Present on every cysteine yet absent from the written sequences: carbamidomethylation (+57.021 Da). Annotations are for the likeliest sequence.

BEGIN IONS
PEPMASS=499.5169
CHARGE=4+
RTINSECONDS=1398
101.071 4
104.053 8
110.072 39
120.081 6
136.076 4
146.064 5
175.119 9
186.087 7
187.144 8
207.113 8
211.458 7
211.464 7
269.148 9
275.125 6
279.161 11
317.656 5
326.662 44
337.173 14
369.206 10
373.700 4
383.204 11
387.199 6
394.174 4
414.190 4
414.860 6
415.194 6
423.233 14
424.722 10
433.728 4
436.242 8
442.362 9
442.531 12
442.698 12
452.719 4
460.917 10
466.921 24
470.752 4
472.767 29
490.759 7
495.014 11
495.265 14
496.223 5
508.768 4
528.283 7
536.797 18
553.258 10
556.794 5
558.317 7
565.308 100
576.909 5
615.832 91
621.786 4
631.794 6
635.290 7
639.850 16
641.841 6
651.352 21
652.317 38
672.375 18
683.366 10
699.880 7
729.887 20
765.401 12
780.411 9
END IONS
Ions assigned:
y_1+ +R: 175.119
y_6++: 373.700
y_7++ +V: 423.233
y_8++ +V: 472.767
y_9++ +Q: 536.797
y_10++ +G: 565.308
y_11++ +T: 615.832
y_12++ +L: 672.375
y_13++ +D: 729.887
y_14++ +T: 780.411
b_2+ +[+43.0058]-RH: 337.173
b_3+ +V: 436.242
b_4++ +T: 269.148
b_5+ +D: 652.317
b_5++: 326.662
b_6+ +L: 765.401
b_6++: 383.204
b_7++ +T: 433.728
y_9-NH3++: 528.283
y_10-NH3++: 556.794
b_5-NH3+: 635.290
b_5-H2O++: 317.656
b_7-H2O++: 424.722
p-H2O++++: 495.014
p-NH3++++: 495.265
internal-GQ: 186.087
imm. Q: 101.071
imm. H: 110.072
Possible peptides:
1) [+43.0058]-RHVTDLTGQVVQEGTRR - 0.99
Modified residues: carbamylation on the N-terminus
Explained intensity: 66%
Backbone bonds with an ion: 11 of 16

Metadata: Derived from Homo sapiens. Deep site-specific mapping of SUMO2/3 acceptor lysines in human U2OS cells using a lysine-deficient (K0) SUMO enrichment strategy, with analysis of co-modification by phosphorylation and other PTMs. Replicate preparations in several series were analysed both unfractionated and as peptide fractions. The sample: strain: U2OS; material: cells; method: Q Exactive HF; fraction: F6. Peptides were generated by digestion with trypsin. Fragmented by HCD.